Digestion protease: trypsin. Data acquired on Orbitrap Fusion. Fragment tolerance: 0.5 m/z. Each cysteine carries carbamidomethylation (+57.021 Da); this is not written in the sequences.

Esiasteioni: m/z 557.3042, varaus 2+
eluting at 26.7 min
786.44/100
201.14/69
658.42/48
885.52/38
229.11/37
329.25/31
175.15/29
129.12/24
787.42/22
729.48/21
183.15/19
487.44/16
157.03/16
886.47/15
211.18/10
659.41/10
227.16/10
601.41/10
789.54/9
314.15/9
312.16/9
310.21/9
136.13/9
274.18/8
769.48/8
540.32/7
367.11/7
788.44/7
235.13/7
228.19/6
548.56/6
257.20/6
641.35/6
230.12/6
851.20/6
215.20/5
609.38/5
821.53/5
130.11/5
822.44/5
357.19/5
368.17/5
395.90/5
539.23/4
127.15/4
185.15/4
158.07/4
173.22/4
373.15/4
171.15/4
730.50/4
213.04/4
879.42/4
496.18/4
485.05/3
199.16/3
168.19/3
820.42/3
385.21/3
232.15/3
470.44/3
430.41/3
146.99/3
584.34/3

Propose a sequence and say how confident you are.
- EVVGAGNGGVVR: 0.99

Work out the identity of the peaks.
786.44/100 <y9>
201.14/69 <a2>
658.42/48 <y7>
885.52/38 <y10>
229.11/37 <b2>
329.25/31 <?>
175.15/29 <y1>
129.12/24 <?>
787.42/22 <y9 iso1>
729.48/21 <y8>
183.15/19 <?>
487.44/16 <y5>
157.03/16 <?>
886.47/15 <y10 iso1>
211.18/10 <b2-H2O>
659.41/10 <y7 iso1>
227.16/10 <?>
601.41/10 <y6>
789.54/9 <?>
314.15/9 <?>
312.16/9 <?>
310.21/9 <b3-H2O>
136.13/9 <?>
274.18/8 <y2>
769.48/8 <y9-NH3>
540.32/7 <?>
367.11/7 <?>
788.44/7 <?>
235.13/7 <?>
228.19/6 <?>
548.56/6 <?>
257.20/6 <y2-NH3>
641.35/6 <y7-NH3>
230.12/6 <?>
851.20/6 <?>
215.20/5 <?>
609.38/5 <b7-H2O>
821.53/5 <?>
130.11/5 <?>
822.44/5 <?>
357.19/5 <a4>
368.17/5 <?>
395.90/5 <?>
539.23/4 <?>
127.15/4 <?>
185.15/4 <?>
158.07/4 <?>
173.22/4 <?>
373.15/4 <y3>
171.15/4 <?>
730.50/4 <y8 iso1>
213.04/4 <?>
879.42/4 <?>
496.18/4 <?>
485.05/3 <?>
199.16/3 <?>
168.19/3 <?>
820.42/3 <?>
385.21/3 <b4>
232.15/3 <?>
470.44/3 <?>
430.41/3 <y4>
146.99/3 <?>
584.34/3 <y6-NH3>

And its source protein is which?
DUF3710 domain-containing protein (MSMEG_2766, A0QW09), residues 138 to 149; it is shared, with other genes numbering 1.

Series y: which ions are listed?
y1, y2, y3, y4, y5, y6, y7, y8, y9 and y10.

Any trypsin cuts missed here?
It has none.

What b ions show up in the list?
b2 and b4.